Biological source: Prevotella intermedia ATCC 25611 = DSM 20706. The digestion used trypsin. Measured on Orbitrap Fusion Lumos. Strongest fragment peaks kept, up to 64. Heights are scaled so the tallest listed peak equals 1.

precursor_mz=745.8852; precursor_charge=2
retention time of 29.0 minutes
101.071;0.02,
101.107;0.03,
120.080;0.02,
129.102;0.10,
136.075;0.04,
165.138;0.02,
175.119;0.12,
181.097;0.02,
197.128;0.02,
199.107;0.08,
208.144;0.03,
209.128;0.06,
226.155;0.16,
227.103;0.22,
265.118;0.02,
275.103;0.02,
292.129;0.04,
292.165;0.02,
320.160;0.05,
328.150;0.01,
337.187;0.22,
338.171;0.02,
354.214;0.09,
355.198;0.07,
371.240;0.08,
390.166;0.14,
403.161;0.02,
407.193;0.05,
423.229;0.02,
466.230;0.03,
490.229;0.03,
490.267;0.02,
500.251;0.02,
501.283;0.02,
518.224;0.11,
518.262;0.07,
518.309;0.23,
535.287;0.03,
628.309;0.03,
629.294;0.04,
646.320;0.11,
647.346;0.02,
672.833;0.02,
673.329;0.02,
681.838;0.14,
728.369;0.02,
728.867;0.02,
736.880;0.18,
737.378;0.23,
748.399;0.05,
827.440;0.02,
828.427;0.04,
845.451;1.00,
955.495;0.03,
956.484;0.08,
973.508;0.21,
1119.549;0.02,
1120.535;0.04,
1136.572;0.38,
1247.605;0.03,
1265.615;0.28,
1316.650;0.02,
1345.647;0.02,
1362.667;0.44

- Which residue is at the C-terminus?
  Arginine, R.

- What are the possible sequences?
  KPEYQPTEFPVR
Confidence: very strong, 99%
Alternatives: none

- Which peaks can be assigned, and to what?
  101.07 (imm Q), 101.11 (a1), 120.08 (imm F), 136.08 (imm Y), 175.12 (y1), 181.10 (int(PT-H2O)), 197.13 (int(PV)), 199.11 (int(PT)), 208.14 (b2-H2O), 209.13 (b2-NH3), 226.16 (b2), 227.10 (int(PE)), 292.13 (int(YQ)), 328.15 (int(PTE)), 337.19 (b3-H2O), 338.17 (b3-NH3), 354.21 (y3-NH3), 355.20 (b3), 371.24 (y3), 390.17 (int(PEY)), 423.23 (y7²⁺), 490.23 (int(YQPT)), 490.27 (a4), 500.25 (b4-H2O), 501.28 (y4-NH3), 518.22 (int(PEYQ)), 518.26 (b4), 518.31 (y4), 628.31 (b5-H2O), 629.29 (b5-NH3), 646.32 (b5), 647.35 (y5), 672.83 (y11-H2O²⁺), 673.33 (y11-NH3²⁺), 681.84 (y11²⁺), 736.88 (parent-H2O²⁺), 737.38 (parent-NH3²⁺), 748.40 (y6), 827.44 (y7-H2O), 828.43 (y7-NH3), 845.45 (y7), 955.50 (y8-H2O), 956.48 (y8-NH3), 973.51 (y8), 1119.55 (y9-NH3), 1120.54 (b9), 1136.57 (y9), 1247.61 (y10-H2O), 1265.62 (y10), 1316.65 (b11), 1345.65 (y11-NH3), 1362.67 (y11)